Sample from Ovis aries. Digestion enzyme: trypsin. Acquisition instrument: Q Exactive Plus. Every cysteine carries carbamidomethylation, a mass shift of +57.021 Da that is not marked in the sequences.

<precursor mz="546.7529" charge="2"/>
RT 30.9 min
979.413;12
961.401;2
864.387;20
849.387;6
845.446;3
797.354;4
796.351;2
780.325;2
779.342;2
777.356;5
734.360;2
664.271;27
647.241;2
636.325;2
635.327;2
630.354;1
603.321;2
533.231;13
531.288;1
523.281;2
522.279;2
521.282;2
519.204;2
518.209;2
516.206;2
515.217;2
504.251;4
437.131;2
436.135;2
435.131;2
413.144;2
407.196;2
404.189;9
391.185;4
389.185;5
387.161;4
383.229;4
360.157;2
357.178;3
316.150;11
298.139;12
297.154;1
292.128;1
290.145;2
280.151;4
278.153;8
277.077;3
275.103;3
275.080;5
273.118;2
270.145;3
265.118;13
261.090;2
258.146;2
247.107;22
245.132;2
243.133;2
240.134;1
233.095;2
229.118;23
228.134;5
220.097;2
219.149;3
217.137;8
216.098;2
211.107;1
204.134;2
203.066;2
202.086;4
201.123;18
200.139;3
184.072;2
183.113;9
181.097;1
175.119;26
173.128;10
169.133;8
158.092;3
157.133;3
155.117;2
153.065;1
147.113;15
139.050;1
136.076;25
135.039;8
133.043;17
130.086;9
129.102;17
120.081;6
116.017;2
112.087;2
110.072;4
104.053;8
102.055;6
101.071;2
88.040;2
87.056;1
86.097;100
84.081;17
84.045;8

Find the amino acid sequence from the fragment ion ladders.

The precursor sits at m/z 546.7529 with charge 2+, so the neutral mass is 1091.491 Da.

The y series goes from the C-terminus, and its starting value is water plus a proton (19.018):
y1 175.119: +156.101 = R
y2 290.145: +115.026 = D
y3 404.189: +114.044 = N
y4 533.231: +129.042 = E
y5 664.271: +131.040 = M
y6 777.356: +113.085 = L/I
y7 864.387: +87.031 = S
y8 979.413: +115.026 = D
The last y ion falls 113.09 short of MH+, which corresponds to L/I

Reading the b ions from the N-terminus, with a proton (1.007) as the start:
b2 229.118: +228.111 = possibly D + L/I, or E + V, or M + P
b3 316.150: +87.032 = S

The matching peptide is IDSLMENDR; 1091.492 Da is its calculated mass. Note that the steps do not separate L from I.

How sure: 99%
Peak annotations: E-H2O immonium 84.05; L/I immonium 86.10; N immonium 87.06; D immonium 88.04; E immonium 102.06; M immonium 104.05; R-NH3 immonium 112.09; y1-NH3 158.09; y1 175.12; a2 201.12; int DS 203.07; b2-H2O 211.11; int LM-CO 217.14; b2 229.12; int ME-CO 233.10; int LM 245.13; int ME 261.09; y2-NH3 273.12; y2 290.15; b3-H2O 298.14; b3 316.15; y3-NH3 387.16; y6^2 389.19; y3 404.19; y4-H2O 515.22; y4-NH3 516.21; y4 533.23; y5-NH3 647.24; y5 664.27; y6 777.36; y7 864.39; y8-H2O 961.40; y8 979.41